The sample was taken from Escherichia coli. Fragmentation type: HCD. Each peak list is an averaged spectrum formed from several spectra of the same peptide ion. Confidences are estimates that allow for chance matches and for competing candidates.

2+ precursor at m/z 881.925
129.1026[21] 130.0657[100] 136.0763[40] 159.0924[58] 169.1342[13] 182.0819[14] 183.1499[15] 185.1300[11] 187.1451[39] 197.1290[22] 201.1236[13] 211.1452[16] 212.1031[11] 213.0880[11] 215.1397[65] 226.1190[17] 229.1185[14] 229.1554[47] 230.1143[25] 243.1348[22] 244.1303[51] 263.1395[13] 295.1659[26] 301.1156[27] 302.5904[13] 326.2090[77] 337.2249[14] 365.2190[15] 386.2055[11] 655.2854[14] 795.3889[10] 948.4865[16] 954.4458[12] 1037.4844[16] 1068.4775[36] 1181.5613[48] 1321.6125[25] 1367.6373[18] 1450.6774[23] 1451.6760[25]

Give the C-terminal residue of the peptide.
It is tyrosine (Y).

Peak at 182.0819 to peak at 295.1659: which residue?
The two peaks differ by 113.0840; this matches leucine or isoleucine (L/I), residue mass 113.0841.

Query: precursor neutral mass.
1761.835 Da, i.e. (m/z − 1.00728) × 2.

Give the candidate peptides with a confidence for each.
ADNLPFHGTDIWTLY (99%)

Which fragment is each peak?
159.0924: imm(W)
1181.5613: b11
136.0763: imm(Y)
1068.4775: b10
301.1156: b3
295.1659: y2
1451.6760: b13-NH3
1450.6774: b13-H2O
1367.6373: b12
182.0819: y1
655.2854: internal PFHGTD